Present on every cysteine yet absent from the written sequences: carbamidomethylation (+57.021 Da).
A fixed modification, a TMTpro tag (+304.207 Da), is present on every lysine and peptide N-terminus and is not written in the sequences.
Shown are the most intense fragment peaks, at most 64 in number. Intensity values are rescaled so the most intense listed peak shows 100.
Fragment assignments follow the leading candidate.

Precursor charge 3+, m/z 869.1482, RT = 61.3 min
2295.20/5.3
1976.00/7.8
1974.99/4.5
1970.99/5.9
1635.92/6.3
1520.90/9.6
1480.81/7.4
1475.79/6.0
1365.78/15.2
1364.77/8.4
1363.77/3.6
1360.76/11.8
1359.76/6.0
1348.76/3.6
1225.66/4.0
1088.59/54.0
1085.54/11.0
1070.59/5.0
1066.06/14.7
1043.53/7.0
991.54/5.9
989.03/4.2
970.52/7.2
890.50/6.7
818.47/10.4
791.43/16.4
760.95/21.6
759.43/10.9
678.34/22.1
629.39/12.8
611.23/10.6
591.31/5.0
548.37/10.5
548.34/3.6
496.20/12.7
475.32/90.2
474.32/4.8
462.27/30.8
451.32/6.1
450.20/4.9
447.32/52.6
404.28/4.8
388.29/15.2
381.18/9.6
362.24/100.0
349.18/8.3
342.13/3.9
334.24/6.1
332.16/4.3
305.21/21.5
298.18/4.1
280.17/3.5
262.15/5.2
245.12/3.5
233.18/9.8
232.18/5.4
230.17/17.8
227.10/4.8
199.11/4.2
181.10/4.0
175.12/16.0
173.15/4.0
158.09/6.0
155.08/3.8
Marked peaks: 175.12 [y1+] | 262.15 [y2+] | 349.18 [y3+] | 462.27 [y4+] | 591.31 [y5+] | 678.34 [y6+] | 791.43 [y7+] | 890.50 [y8+] | 991.54 [y9+] | 1088.59 [y10+] | 1520.90 [y11+] | 760.95 [y11++] | 1635.92 [y12+] | 818.47 [y12++] | 989.03 [y15++] | 1066.06 [y17++] | 362.24 [b1+] | 475.32 [b2+] | 629.39 [b4+] | 970.52 [b7+] | 1085.54 [b8+] | 759.43 [b9++] | 158.09 [y1-NH3+] | 245.12 [y2-NH3+] | 332.16 [y3-NH3+] | 1070.59 [y10-H2O+] | 334.24 [a1+] | 447.32 [a2+] | 155.08 [int PG] | 181.10 [int PT-H2O] | 199.11 [int PT] | 227.10 [int PE] | 280.17 [int PTV-H2O] | 298.18 [int PTV] | 342.13 [int PED] | 381.18 [int PGPE] | 496.20 [int PGPED] | 548.34 [int DK] | 611.23 [int PGPEDD] | 305.21 [tag ion]
Interpretation: GLPGPEDDKPTVISELSSR, probability 0.99
Modifications: only the fixed ones
Elemental formula: C101[13C]14H191N25[15N]4O38
Calculated monoisotopic mass: 2604.4256 Da
Precursor mass error: -1.1 ppm
Share of listed intensity explained: 78%
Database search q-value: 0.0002
Precursor neutral mass: 2604.423 Da
Residues the ladder does not order: P3-G4, P5-D7

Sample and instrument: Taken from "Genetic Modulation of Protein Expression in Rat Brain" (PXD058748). The sample derives from Rattus norvegicus. Experimental condition: material: whole brain. Proteolysis was carried out with trypsin. Recorded with HCD fragmentation (instrument: Orbitrap Fusion).